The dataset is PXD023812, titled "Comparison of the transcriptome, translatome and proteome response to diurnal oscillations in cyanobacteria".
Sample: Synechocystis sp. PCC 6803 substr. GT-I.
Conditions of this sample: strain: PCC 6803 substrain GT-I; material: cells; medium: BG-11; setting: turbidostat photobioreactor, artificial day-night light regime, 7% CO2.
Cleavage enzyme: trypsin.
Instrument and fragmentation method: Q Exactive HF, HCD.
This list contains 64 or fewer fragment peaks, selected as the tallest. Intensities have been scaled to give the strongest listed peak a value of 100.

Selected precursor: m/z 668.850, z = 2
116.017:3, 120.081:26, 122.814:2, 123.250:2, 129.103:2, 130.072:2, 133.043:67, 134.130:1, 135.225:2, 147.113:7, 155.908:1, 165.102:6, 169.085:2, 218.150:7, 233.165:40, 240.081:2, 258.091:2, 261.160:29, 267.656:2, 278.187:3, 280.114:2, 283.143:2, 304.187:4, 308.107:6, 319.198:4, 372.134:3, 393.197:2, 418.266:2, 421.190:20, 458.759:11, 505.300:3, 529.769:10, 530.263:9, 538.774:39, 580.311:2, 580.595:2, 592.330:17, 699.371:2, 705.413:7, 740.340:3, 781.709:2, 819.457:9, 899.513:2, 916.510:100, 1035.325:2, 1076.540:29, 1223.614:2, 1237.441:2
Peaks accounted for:
- 120.081: Imm-F
- 129.103: y1-H2O
- 133.043: Imm-C(cam)
- 147.113: y1
- 218.150: y2
- 233.165: a2
- 258.091: internal C(cam)P
- 261.160: b2
- 280.114: internal FC(cam)-CO
- 308.107: internal FC(cam)
- 319.198: y3
- 372.134: internal C(cam)PN
- 393.197: a3
- 418.266: y4
- 421.190: b3
- 458.759: y9++
- 505.300: y5
- 529.769: y10-H2O++
- 530.263: y10-NH3++
- 538.774: y10++
- 592.330: y6
- 705.413: y7
- 819.457: y8
- 916.510: y9
- 1076.540: y10
- 1223.614: y11
Putative peptide: LFC(cam)PNLSSVTAK
Estimated confidence: near certain, 99%
Close rivals: none close
Modifications: carbamidomethylation on C3
Elemental formula: C59H97N15O18S
Calculated mass: 1335.6857 Da
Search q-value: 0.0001
Protein match: Protein translocase subunit SecD (secD, Q55610)
Protein positions: 460-471
Species: Synechocystis sp.